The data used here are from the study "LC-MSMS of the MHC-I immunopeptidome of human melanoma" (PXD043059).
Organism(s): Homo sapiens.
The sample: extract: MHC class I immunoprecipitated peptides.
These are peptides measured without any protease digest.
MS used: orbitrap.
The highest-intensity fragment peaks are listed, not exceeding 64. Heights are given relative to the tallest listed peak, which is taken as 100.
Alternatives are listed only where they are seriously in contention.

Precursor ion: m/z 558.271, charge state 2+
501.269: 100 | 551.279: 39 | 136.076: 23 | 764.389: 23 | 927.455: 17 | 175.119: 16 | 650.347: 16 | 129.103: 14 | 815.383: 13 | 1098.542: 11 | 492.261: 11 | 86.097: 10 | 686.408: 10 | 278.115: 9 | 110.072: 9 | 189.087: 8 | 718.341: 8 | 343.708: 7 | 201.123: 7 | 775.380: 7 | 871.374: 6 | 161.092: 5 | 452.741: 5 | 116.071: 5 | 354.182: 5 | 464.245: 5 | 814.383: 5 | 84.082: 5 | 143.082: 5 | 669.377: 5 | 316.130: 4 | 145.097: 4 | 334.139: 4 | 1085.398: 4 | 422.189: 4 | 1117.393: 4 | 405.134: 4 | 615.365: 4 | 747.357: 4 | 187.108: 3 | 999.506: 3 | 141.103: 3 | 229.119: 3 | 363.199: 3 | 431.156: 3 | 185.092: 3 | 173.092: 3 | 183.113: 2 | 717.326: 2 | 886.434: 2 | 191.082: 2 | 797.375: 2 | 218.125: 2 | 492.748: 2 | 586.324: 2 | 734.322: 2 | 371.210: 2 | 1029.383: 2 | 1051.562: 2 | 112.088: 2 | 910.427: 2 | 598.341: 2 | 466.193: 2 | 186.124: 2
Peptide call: STYNVSTSTR [99%]
Modified residues: none; Chemical formula: C45H74N14O19; Intensity explained: 33%; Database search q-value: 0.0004; From protein: Poly(A) polymerase gamma (PAPOLG, Q9BWT3); Taxon: Homo sapiens; Observed mass: 1114.527 Da
Peak identities:
  551.28 y5
  136.08 immonium Y
  764.39 y7
  927.46 y8
  175.12 y1
  650.35 y6
  189.09 b2
  161.09 a2
  464.25 y4
  334.14 b3-18
  747.36 y7-17
  363.20 y3
  112.09 immonium R-17
  910.43 y8-17
  466.19 b4